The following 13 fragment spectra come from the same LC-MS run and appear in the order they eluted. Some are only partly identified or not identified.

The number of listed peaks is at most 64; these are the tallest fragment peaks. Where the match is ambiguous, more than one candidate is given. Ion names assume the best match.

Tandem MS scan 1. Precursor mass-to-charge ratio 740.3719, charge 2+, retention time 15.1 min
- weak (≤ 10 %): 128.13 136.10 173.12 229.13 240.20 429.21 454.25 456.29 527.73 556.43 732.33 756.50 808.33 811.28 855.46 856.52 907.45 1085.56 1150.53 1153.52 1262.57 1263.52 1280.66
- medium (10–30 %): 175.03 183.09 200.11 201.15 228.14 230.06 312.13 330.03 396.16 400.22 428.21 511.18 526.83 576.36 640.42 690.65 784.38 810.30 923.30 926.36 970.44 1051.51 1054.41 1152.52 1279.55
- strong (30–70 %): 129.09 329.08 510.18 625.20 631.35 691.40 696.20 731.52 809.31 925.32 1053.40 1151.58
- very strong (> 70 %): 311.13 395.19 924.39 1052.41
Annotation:
175.03	y1+
395.19	y3+
510.18	y4+
625.20	y5+
696.20	y6+
809.31	y7+
924.39	y8+
1052.41	y9+
526.83	y9++
1151.58	y10+
576.36	y10++
1279.55	y11+
640.42	y11++
329.08	b3+
428.21	b4+
556.43	b5+
784.38	b7+
855.46	b8+
970.44	b9+
1085.56	b10+
907.45	y8-NH3+
1262.57	y11-NH3+
183.09	b2-H2O+
311.13	b3-H2O+
173.12	a2+
400.22	a4+
756.50	a7+
731.52	precursor-H2O++
136.10	imm(Y)
396.16	y3+ iso1
429.21	b4+ iso1
511.18	y4+ iso1
810.30	y7+ iso1
925.32	y8+ iso1
1053.40	y9+ iso1
1152.52	y10+ iso1
1280.66	y11+ iso1
Call: VTQVKDLAN[Deamidated]DGYR, high, 90%
Modified residues: deamidation on N9
Error: -4.9 ppm
Bonds covered: 10 of 12

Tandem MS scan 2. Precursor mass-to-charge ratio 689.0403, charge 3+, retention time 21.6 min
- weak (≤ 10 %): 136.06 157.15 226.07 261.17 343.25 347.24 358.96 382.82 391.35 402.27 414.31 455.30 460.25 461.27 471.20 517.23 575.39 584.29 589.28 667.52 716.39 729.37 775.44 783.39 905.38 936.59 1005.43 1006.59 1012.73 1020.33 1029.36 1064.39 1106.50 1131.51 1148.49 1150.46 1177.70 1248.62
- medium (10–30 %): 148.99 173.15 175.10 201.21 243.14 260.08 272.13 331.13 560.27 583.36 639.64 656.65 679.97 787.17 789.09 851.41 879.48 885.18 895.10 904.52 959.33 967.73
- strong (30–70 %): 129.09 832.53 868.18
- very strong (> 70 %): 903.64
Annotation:
175.10	y1+
343.25	y5++
1150.46	y9+
789.09	y13++
868.18	y15++
903.64	y16++
967.73	y17++
260.08	b2+
331.13	b3+
787.17	b8+
157.15	y1-H2O+
667.52	y5-H2O+
243.14	b2-NH3+
471.20	b5-H2O+
832.53	y14++ or b15++
Call: MQAASGQLQQSHLLK[Acetyl]QVR, moderate, 70%; alternatively anything else, very low, 30%

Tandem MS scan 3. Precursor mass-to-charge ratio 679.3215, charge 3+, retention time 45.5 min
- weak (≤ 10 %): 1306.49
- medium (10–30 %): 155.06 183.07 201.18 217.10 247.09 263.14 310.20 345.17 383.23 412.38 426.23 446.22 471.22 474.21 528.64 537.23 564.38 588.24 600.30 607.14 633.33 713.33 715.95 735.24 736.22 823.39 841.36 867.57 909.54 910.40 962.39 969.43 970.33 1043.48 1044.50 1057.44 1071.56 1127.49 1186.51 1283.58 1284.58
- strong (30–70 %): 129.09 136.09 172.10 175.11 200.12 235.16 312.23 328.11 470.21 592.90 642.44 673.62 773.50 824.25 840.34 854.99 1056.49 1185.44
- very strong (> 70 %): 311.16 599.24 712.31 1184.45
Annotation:
175.11	y1+
383.23	y3+
470.21	y4+
599.24	y5+
712.31	y6+
840.34	y7+
969.43	y8+
1056.49	y9+
528.64	y9++
1127.49	y10+
564.38	y10++
1184.45	y11+
592.90	y11++
1283.58	y12+
642.44	y12++
715.95	y13++
773.50	y14++
854.99	y15++
200.12	b2+
328.11	b3+
823.39	y7-NH3+
633.33	y12-H2O++
183.07	b2-NH3+
310.20	b3-H2O+
474.21	b4-NH3+
588.24	b5-H2O+
735.24	b6-H2O+
962.39	b9-H2O+
1306.49	b12-H2O+
172.10	a2+
673.62	precursor-H2O+++
136.09	imm(Y)
471.22	y4+ iso1
600.30	y5+ iso1
713.33	y6+ iso1
841.36	y7+ iso1
970.33	y8+ iso1
1057.44	y9+ iso1
1185.44	y11+ iso1
1284.58	y12+ iso1
Call: QAQYN[Deamidated]FVGASEQLESAHR, high, 90%
Modified residues: deamidation on N5
Error: +1.5 ppm
Bonds covered: 15 of 17

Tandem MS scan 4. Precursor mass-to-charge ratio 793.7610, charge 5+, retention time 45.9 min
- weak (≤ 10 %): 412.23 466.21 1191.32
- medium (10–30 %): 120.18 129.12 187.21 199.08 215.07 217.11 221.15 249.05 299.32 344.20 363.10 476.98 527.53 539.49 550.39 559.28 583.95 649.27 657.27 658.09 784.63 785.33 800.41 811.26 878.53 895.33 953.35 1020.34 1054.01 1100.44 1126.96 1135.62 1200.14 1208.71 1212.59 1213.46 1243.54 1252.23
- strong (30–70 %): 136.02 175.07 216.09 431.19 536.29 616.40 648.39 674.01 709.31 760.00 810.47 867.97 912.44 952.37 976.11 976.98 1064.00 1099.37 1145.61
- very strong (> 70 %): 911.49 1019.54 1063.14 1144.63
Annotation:
175.07	y1+
616.40	y9++
760.00	y12++
810.47	y13++
867.97	y14++
911.49	y15++
976.11	y16++
1019.54	y17++
1063.14	y18++
1144.63	y19++
1208.71	y20++
1252.23	y21++
299.32	b3+
895.33	b8+
952.37	b9+
476.98	b9++
1099.37	b10+
550.39	b10++
1212.59	b11+
657.27	b12++
1054.01	y18-H2O++
1135.62	y19-H2O++
709.31	y18+++ or y11++
120.18	imm(F)
136.02	imm(Y)
953.35	b9+ iso1
1100.44	b10+ iso1
1213.46	b11+ iso1
Call: IQGHSEENGFITFSQYSSESDTTADYTTEKYRDR with an M+2 precursor, very high, 98%
Modified residues: none
Bonds covered: 18 of 33
Source protein: Serine/threonine-protein kinase PAK 5 (Pak5, Q8C015)
Protein positions: 116-149
Organism: Mus musculus

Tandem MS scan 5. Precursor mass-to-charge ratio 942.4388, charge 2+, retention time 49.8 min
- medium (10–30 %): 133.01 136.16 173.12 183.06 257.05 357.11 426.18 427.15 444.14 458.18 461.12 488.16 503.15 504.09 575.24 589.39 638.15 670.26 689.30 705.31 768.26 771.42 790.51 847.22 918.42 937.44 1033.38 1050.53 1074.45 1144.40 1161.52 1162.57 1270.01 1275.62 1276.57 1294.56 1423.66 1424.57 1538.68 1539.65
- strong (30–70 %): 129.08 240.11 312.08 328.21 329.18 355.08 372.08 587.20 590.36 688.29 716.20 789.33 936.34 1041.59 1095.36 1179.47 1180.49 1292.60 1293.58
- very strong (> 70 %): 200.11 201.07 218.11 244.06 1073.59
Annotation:
218.11	y2+
461.12	y4+
705.31	y6+
1095.36	y9+
458.18	b4+
587.20	b5+
688.29	b6+
789.33	b7+
936.34	b8+
1050.53	b9+
1179.47	b10+
590.36	b10++
1292.60	b11+
1423.66	b12+
1538.68	b13+
200.11	y2-H2O+
444.14	y4-NH3+
575.24	y5-NH3+
183.06	b2-H2O+
312.08	b3-H2O+
670.26	b6-H2O+
771.42	b7-H2O+
918.42	b8-H2O+
1033.38	b9-NH3+
1161.52	b10-H2O+
1162.57	b10-NH3+
1275.62	b11-NH3+
173.12	a2+
689.30	b6+ iso1
790.51	b7+ iso1
937.44	b8+ iso1
1180.49	b10+ iso1
1276.57	b11-NH3+ iso1
1293.58	b11+ iso1
1424.57	b12+ iso1
1539.65	b13+ iso1
Call: VTEKETTFNELMN[Deamidated]QQA, high, 95%; alternatively VTEKETTFNELMNQ[Deamidated]QA, very low, 5%
Too few site-determining ions to place the modification firmly.
Modified residues: deamidation on N13
Error: +0.6 ppm
Bonds covered: 11 of 15

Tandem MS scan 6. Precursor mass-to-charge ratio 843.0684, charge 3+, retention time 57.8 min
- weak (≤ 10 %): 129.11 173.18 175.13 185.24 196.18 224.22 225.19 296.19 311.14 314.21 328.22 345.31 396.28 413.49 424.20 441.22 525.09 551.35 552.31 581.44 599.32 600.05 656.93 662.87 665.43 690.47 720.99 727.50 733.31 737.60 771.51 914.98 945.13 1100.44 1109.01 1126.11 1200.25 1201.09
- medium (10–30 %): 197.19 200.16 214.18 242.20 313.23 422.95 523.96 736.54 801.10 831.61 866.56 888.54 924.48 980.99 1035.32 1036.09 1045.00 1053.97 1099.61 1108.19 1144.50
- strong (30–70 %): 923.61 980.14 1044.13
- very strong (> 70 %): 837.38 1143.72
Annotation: no ion series assigned
Call: no reliable match

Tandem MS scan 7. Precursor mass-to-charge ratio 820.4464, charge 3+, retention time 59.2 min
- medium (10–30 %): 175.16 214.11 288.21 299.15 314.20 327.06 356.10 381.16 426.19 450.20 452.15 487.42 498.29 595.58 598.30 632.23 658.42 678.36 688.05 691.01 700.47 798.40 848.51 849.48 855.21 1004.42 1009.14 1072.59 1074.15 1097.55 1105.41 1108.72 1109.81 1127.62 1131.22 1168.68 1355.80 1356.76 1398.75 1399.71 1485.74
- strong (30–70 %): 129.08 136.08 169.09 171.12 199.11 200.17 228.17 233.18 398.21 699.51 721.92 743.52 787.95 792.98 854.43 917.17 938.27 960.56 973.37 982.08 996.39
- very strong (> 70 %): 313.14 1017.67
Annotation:
487.42	y8++
1072.59	y9+
1398.75	y12+
1485.74	y13+
743.52	y13++
792.98	y14++
938.27	y16++
982.08	y17++
1017.67	y18++
1074.15	y19++
1131.22	y20++
199.11	b2+
313.14	b3+
426.19	b4+
129.08	y1-H2O+
200.17	y2-H2O+
691.01	y12-H2O++
171.12	a2+
398.21	a4+
136.08	imm(Y)
1399.71	y12+ iso1
Call: VVNIASYQVSPNDVVSIREK[Carbamyl]AK, moderate, 75%; alternatively anything else, very low, 25%

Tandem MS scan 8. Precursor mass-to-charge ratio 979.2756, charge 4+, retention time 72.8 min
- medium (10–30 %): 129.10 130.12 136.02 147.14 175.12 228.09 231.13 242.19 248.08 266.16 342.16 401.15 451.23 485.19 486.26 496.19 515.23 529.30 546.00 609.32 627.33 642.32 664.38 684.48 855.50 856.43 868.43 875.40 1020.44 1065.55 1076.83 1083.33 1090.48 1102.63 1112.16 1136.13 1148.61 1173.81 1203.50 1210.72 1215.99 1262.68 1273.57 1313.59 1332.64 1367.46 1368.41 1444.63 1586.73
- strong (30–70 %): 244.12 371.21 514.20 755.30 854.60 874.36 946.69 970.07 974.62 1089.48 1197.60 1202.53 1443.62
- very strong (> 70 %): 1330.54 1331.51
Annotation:
147.14	y1+
244.12	y2+
485.19	y5+
684.48	y7+
546.00	y11++
874.36	y17++
1367.46	y27++
1112.16	y33+++
1215.99	y36+++
266.16	b2+
1065.55	b10+
1083.33	b21++
1197.60	b23++
1076.83	b31+++
129.10	y1-H2O+
371.21	y4-NH3+
248.08	b2-H2O+
854.60	y9+ or y25+++
Call: KHQIAAVGLFLGDGDSVKVTQLDEELGHVGLAQPGSPK with an M+3 precursor, high, 85%; alternatively anything else, very low, 15%
Modified residues: none
Bonds covered: 11 of 37

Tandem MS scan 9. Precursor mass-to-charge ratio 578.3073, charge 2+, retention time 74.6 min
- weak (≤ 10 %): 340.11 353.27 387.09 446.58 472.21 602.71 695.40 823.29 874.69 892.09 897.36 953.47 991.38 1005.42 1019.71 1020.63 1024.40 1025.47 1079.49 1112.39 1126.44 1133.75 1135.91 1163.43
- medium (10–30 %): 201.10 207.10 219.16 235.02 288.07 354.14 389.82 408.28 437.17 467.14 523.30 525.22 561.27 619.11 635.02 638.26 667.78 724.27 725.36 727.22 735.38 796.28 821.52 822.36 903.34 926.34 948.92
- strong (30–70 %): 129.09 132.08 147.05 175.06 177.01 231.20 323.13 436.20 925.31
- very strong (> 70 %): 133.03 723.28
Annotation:
132.08	y1+
231.20	y2+
953.47	y9+
525.22	b5+
638.26	b6+
796.28	b8+
925.31	b9+
175.06	a2+
897.36	a9+
1024.40	b10+ or y10+
926.34	b9+ iso1
Call: MAPPQISAEVL, very high, 99%
Modified residues: none
Error: -0.4 ppm
Bonds covered: 6 of 10

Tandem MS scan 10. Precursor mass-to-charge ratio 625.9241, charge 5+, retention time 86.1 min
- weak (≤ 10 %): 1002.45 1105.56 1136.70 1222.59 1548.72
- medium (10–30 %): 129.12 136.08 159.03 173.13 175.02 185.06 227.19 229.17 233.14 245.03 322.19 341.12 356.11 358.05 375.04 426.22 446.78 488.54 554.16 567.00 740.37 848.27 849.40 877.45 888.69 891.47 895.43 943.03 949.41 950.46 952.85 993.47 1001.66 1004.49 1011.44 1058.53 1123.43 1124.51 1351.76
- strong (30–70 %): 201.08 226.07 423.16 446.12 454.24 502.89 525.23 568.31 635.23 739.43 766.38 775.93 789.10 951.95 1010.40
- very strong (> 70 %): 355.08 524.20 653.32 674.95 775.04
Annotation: no ion series assigned
Call: no reliable match

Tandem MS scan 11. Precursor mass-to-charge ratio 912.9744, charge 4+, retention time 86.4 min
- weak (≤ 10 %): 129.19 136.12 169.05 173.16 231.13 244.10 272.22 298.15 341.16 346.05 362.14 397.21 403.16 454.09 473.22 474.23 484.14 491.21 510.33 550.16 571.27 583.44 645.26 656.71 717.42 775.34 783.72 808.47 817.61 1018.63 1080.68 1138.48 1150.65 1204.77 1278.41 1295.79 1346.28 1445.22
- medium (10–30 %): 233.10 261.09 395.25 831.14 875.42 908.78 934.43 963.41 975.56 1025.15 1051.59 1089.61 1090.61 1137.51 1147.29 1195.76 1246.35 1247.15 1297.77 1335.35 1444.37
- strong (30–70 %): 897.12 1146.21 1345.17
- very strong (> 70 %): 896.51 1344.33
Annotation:
395.25	y3+
510.33	y4+
808.47	y7+
1051.59	y9+
1150.65	y10+
875.42	y15++
975.56	y17++
1025.15	y18++
1089.61	y19++
1146.21	y20++
1195.76	y21++
1246.35	y22++
1295.79	y23++
1344.33	y24++
896.51	y24+++
1444.37	y26++
963.41	y26+++
261.09	b2+
362.14	b3+
491.21	b4+
1080.68	y19-H2O++
1335.35	y24-H2O++
473.22	b4-H2O+
233.10	a2+
934.43	y25+++ or a9+
908.78	precursor-H2O++++
136.12	imm(Y)
Call: IFTEDGVSIPVTVIEVEAN[Deamidated]RVTQVKDLANDGYR, high, 85%; alternatively IFTEDGVSIPVTVIEVEANRVTQ[Deamidated]VKDLANDGYR, very low, 10%
Too few site-determining ions to place the modification firmly.
Modified residues: deamidation on N19
Error: +0.1 ppm
Bonds covered: 18 of 32

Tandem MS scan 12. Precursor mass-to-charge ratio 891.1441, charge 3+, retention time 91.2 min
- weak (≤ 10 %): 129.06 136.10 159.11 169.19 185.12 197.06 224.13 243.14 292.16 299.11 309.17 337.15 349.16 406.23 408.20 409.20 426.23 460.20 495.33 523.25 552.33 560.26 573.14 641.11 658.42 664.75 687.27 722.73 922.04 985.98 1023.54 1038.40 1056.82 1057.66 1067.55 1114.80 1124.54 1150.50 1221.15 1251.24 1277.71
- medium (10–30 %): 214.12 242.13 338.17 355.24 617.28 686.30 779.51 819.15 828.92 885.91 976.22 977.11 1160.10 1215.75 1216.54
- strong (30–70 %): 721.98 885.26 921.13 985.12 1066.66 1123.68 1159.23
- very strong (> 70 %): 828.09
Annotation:
617.28	y5+
309.17	y5++
721.98	y13++
779.51	y14++
828.09	y15++
985.12	y18++
1066.66	y19++
1123.68	y20++
1159.23	y21++
242.13	b2+
355.24	b3+
426.23	b4+
819.15	y15-H2O++
976.22	y18-H2O++
224.13	b2-H2O+
337.15	b3-H2O+
338.17	b3-NH3+
408.20	b4-H2O+
409.20	b4-NH3+
523.25	b5-NH3+
686.30	b6-NH3+
214.12	a2+
921.13	y17++ or b17++
1215.75	y11+ or y22++
885.26	precursor-H2O+++
136.10	imm(Y)
687.27	b6-NH3+ iso1
Call: QLLANYQSVPN[Deamidated]NLISAIVDANRTR, moderate, 70%; alternatively QLLANYQSVPNN[Deamidated]LISAIVDANRTR, very low, 10%; alternatively QLLANYQSVPN[Deamidated]NIISAIVDANRTR, very low, 5%

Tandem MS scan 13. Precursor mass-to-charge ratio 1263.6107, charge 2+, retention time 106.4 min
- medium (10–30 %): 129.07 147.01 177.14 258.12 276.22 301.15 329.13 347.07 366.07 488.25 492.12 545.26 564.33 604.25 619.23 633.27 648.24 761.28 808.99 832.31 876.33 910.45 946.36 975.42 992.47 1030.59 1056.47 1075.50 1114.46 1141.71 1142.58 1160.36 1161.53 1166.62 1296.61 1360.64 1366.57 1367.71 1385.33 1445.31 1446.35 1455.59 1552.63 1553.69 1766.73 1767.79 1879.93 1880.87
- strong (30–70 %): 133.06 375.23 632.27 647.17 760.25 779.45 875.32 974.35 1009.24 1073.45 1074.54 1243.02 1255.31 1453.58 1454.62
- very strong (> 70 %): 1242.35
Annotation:
147.01	y1+
276.22	y2+
375.23	y3+
488.25	y4+
545.26	y5+
632.27	y6+
779.45	y7+
910.45	y8+
1166.62	y10+
1366.57	y12+
1453.58	y13+
1552.63	y14+
1766.73	y16+
1879.93	y17+
1009.24	y18++
347.07	b3+
647.17	b5+
760.25	b6+
875.32	b7+
974.35	b8+
1073.45	b9+
1160.36	b10+
1360.64	b12+
808.99	b14++
129.07	y1-H2O+
258.12	y2-H2O+
329.13	b3-H2O+
492.12	b4-H2O+
619.23	a5+
946.36	a8+
633.27	y6+ iso1
648.24	b5+ iso1
761.28	b6+ iso1
876.33	b7+ iso1
975.42	b8+ iso1
1161.53	b10+ iso1
1454.62	y13+ iso1
1553.69	y14+ iso1
1880.87	y17+ iso1
Call: [Carbamyl]-AMTYHLDVVSAEQQMFSGLVEK, moderate, 80%; alternatively anything else, very low, 20%

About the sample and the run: The peptides result from digestion with trypsin. The fragmentation method was HCD, and the measurements were made on Orbitrap Fusion. Fragment m/z values are accurate only to about 0.5.